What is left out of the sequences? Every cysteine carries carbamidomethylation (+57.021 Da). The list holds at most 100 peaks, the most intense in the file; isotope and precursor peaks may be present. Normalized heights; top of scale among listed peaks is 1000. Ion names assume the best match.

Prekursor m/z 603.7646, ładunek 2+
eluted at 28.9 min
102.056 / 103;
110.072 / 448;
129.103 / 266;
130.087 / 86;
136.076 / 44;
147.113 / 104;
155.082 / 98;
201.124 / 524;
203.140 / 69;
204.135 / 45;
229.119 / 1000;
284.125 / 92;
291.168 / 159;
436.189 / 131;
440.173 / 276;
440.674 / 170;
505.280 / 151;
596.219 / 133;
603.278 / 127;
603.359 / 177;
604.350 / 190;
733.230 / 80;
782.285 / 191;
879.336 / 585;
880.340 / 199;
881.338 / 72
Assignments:
y1 +K	147.113
y3 +CE	436.189
y4 +C	596.219
y6 +GE	782.285
y7 +P	879.336
y7²⁺	440.173
b2 +VE	229.119
y1-H2O	129.103
y1-NH3	130.087
a2	201.124
internal PG	155.082
internal PGE	284.125
internal PGECCE	733.230
imm E	102.056
y7²⁺+i	440.674
y7+i	880.340
y7+2i	881.338
Ranking: {"VEVPGECCEK": "very high, 99%"}
Monoisotopic mass: 1205.5057 Da
Error: +7.4 ppm
Intensity explained: 74%
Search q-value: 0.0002
Source protein: CCN family member 3 (CCN3, A0A9L0RFQ0)
Location: 161-170

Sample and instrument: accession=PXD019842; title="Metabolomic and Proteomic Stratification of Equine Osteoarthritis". Derived from Equus caballus. Sample details: material: synovial fluid; extract: ProteoMiner depleted. The protease used was trypsin. The instrument in this experiment was Q Exactive.